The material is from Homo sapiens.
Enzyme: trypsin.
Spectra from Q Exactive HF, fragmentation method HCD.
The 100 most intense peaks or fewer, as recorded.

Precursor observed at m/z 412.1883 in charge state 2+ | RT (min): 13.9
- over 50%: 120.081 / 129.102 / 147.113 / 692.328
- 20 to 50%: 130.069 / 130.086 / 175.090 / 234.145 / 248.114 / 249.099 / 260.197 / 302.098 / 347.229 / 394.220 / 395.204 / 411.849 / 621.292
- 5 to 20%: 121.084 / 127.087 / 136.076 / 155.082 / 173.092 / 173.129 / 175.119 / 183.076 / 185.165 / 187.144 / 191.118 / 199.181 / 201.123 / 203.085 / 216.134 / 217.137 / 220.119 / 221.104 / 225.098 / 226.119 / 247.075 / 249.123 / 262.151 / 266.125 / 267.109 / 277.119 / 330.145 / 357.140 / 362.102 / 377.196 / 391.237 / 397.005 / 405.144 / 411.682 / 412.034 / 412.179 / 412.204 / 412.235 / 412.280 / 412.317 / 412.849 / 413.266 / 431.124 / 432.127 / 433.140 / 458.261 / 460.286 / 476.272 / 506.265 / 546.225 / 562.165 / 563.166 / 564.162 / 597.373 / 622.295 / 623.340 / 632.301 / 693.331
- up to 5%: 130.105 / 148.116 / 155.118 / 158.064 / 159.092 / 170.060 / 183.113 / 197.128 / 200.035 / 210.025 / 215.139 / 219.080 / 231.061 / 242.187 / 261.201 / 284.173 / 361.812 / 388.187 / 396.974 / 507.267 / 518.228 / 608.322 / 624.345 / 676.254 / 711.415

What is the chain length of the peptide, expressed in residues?
Number of residues: 7.

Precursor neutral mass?
822.362 Da, obtained as 2 × (m/z − 1.00728).

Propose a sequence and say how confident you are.
MADDMLK (very high, 99%)

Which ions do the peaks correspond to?
147.113 is y(1), 260.197 is y(2), 391.237 is y(3), 506.265 is y(4), 621.292 is y(5), 692.328 is y(6), 203.085 is b(2), 433.140 is b(4), 129.102 is y(1)-18, 130.086 is y(1)-17, 242.187 is y(2)-18, 175.090 is a(2), 405.144 is a(4), 302.098 is ADD internal, 362.102 is DDM internal, 130.105 is y(1)-18 iso1, 148.116 is y(1) iso1, 261.201 is y(2) iso1, 507.267 is y(4) iso1, 622.295 is y(5) iso1, 693.331 is y(6) iso1